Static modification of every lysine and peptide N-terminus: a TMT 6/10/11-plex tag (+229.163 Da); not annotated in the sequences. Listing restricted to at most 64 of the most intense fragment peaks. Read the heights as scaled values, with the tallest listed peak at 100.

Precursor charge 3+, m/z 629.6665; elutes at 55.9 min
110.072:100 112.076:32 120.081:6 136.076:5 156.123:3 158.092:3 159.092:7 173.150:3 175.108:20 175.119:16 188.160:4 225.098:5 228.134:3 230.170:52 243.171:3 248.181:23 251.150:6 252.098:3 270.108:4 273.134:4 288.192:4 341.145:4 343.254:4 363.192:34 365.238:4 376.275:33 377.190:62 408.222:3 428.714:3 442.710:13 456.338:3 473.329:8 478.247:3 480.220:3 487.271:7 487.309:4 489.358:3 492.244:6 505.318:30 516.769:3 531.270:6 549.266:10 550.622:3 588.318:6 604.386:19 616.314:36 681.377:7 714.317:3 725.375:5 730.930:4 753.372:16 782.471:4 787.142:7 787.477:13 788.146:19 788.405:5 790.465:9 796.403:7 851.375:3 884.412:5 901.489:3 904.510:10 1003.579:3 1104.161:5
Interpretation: EQEHMVNWVEK - very strong
Molecular formula: C78[13C]8H133N19[15N]2O24S; Theoretical neutral mass: 1885.9762 Da; Share of listed intensity explained: 58%; Bond coverage: 9 of 10; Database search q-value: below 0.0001; Observed mass: 1885.978 Da; Order not shown by the fragments: E1-Q2
Identified fragments: 110.072 Imm-H; 159.092 Imm-W; 230.170 tag ion; 376.275 y_1; 377.190 b_4²⁺; 442.710 b_5²⁺; 487.271 b_2; 487.309 y_2-H2O; 492.244 b_6²⁺; 505.318 y_2; 549.266 b_7²⁺; 588.318 a_3; 604.386 y_3; 616.314 b_3; 725.375 a_4; 753.372 b_4; 790.465 y_4; 884.412 b_5; 904.510 y_5; 1003.579 y_6

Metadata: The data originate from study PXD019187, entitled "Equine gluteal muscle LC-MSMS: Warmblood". organism=Equus caballus. The sample: strain: Warmblood; material: gluteus medius muscle; mixed groups: myofibrillar myopathy and control horses in one TMT10 set; extract: RIPA buffer protein extract, tryptic peptides. Proteolysis was carried out with trypsin. The mass spectrometer used for acquisition was Q Exactive HF.